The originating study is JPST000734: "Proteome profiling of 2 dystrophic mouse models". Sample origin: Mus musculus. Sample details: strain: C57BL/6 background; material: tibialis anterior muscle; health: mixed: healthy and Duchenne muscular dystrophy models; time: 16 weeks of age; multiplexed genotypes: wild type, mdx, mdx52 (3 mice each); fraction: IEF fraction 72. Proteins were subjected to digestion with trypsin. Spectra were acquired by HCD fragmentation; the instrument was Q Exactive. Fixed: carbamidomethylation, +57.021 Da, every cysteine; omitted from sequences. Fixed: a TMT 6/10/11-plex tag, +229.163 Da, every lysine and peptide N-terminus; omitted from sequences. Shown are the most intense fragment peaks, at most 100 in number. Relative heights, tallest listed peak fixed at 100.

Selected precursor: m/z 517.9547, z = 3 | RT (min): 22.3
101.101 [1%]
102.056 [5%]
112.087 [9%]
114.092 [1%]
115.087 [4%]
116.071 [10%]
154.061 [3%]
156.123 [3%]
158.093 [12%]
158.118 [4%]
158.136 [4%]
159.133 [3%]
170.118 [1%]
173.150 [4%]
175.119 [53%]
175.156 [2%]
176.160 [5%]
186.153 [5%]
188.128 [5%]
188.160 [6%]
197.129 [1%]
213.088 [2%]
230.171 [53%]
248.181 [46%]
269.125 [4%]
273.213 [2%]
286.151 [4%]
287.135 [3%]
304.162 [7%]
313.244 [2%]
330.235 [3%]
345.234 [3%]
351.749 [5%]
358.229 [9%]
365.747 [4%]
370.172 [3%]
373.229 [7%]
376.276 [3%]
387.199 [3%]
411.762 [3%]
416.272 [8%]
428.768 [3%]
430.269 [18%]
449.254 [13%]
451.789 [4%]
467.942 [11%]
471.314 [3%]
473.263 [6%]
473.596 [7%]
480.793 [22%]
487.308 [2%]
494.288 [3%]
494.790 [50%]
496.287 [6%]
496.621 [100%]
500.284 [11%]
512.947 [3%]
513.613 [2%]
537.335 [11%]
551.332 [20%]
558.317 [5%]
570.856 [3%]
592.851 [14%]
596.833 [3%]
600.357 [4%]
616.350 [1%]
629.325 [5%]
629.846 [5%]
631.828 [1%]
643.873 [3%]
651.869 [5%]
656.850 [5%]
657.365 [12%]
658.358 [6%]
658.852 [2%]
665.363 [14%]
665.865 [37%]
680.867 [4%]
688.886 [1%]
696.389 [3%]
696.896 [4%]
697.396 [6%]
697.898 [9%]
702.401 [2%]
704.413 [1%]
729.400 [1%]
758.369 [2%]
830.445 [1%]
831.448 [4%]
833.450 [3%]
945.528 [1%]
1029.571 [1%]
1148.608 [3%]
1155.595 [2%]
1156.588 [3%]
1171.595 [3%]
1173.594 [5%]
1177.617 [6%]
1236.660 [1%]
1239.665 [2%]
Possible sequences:
- E[Methyl]KEELM[Oxidation]ER | 90%
Error: +2.8 ppm; Intensity explained: 46%; Source protein: Radixin (Rdx, P26043); Species: Mus musculus; Stretches of unproven order: none
Peak assignments:
175.119 → y1 +R
304.162 → y2 +E
373.229 → b1 +E[Methyl]
365.747 → b2++ +K
430.269 → b3++ +E
494.790 → b4++ +E
551.332 → b5++ +L
158.093 → y1-NH3
286.151 → y2-H2O
287.135 → y2-NH3
387.199 → y3-CH4SO
500.284 → y4-CH4SO
629.325 → y5-CH4SO
758.369 → y6-CH4SO
345.234 → a1
496.621 → p-CH4SO+++
616.350 → internal KEE
102.056 → Imm-E
112.087 → Imm-R-NH3
230.171 → tag ion